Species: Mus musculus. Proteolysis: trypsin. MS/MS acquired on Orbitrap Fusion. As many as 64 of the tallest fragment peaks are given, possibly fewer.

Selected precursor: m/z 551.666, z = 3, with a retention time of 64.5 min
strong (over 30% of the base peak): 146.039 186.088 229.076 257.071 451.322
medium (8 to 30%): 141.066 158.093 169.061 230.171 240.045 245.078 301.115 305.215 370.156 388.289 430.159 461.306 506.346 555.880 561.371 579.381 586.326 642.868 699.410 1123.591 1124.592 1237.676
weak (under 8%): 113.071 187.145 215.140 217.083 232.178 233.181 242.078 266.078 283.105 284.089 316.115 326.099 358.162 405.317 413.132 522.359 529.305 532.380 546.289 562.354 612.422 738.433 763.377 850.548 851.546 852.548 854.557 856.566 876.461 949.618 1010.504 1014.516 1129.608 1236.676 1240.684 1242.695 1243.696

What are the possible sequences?
NADELVK[TMTpro]QK[TMTpro], high, 99%

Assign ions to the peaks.
158.093,a(2)
169.061,b(2)-NH3
186.088,b(2)
283.105,b(3)-H2O
284.089,b(3)-NH3
301.115,b(3)
305.215,tag ion
316.115,internal-ADE
358.162,internal-DEL
413.132,b(4)-NH3
430.159,b(4)
451.322,y(1)
506.346,y(3) 2+
555.880,y(4) 2+
561.371,y(2)-H2O
562.354,y(2)-NH3
579.381,y(2)
612.422,y(5) 2+